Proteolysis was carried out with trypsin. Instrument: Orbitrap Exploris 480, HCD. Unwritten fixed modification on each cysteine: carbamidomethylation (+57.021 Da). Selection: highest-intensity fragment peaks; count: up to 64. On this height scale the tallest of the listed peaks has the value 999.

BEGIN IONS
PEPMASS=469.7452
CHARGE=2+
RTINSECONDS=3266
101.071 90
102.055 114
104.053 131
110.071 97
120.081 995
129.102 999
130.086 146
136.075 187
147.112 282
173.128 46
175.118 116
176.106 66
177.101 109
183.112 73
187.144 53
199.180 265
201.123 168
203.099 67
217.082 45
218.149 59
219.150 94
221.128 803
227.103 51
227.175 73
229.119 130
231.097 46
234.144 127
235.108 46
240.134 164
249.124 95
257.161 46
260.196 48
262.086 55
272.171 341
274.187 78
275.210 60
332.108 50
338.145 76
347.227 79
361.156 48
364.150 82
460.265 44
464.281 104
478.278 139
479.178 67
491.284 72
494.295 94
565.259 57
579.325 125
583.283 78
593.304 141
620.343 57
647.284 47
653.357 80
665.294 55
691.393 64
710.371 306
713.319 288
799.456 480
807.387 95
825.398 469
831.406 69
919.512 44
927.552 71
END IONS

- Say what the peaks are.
  147.112 [y1] | 234.144 [y2] | 347.227 [y3] | 494.295 [y4] | 710.371 [y6] | 825.398 [y7] | 229.119 [b2] | 129.102 [y1-H2O] | 130.086 [y1-NH3] | 807.387 [y7-H2O] | 201.123 [a2] | 332.108 [internal DSE] | 364.150 [internal SEF] | 479.178 [internal DSEF] | 102.055 [imm E] | 120.081 [imm F]

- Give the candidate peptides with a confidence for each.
  1. IDSEFLSK [99%]

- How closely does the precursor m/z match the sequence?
  The expected m/z is 469.7451, making the error +0.2 ppm.

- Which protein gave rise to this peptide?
  Putative beta-lactamase-inhibitor-like PepSY-like domain-containing protein (HMPREF2531_05523, A0A139KLY3, Bacteroides intestinalis), residues 53 to 60; number of other genes with the same peptide: 2.

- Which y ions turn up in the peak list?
  y1, y2, y3, y4, y6 and y7.